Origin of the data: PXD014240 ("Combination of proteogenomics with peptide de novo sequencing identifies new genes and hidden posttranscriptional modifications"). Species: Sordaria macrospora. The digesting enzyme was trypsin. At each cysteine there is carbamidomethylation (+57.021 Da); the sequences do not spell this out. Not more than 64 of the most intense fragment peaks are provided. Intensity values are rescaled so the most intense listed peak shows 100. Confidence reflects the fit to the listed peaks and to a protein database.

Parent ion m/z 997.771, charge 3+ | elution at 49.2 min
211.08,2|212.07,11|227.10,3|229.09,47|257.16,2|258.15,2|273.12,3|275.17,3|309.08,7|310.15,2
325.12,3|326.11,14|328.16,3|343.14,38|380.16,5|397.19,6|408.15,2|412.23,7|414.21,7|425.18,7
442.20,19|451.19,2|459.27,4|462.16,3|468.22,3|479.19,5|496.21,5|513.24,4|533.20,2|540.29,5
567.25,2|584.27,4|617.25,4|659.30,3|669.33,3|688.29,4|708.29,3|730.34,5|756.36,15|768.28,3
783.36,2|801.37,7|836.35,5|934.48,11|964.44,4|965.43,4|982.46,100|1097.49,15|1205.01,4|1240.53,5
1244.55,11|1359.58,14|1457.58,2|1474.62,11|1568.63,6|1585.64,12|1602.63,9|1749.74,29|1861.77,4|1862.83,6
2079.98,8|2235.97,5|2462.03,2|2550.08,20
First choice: NNNVAAGDTSGQIFQDDFDPESEQHQK (confidence 0.99)
PTMs: none; Molecular formula: C124H183N37O50; Calculated mass: 2990.2915 Da; Cleavages seen: 17 of 26; Organism: Sordaria macrospora; Observed mass: 2990.291 Da; Residues whose order the peaks leave open: G7-Q12, F14-Q15, P20-E21, Q26-K27
Peaks accounted for: 211.08 = b2-H2O, 212.07 = b2-NH3, 227.10 = PE internal, 229.09 = b2, 257.16 = y2-H2O, 258.15 = y2-NH3, 273.12 = SGQ internal, 275.17 = y2, 325.12 = b3-H2O, 326.11 = b3-NH3, 328.16 = NNV internal, 343.14 = b3, 412.23 = y3, 414.21 = a4, 425.18 = b4-NH3, 442.20 = b4, 496.21 = b5-NH3, 513.24 = b5, 540.29 = y4, 567.25 = b6-NH3, 584.27 = b6, 669.33 = y5, 708.29 = PESEQH internal, 756.36 = y6, 964.44 = y8-H2O, 965.43 = y8-NH3, 982.46 = y8, 1097.49 = y9, 1244.55 = y10, 1359.58 = y11, 1457.58 = y12-NH3, 1474.62 = y12, 1585.64 = y13-NH3, 1749.74 = y14, 1862.83 = y15, 2462.03 = y22-NH3, 2550.08 = y23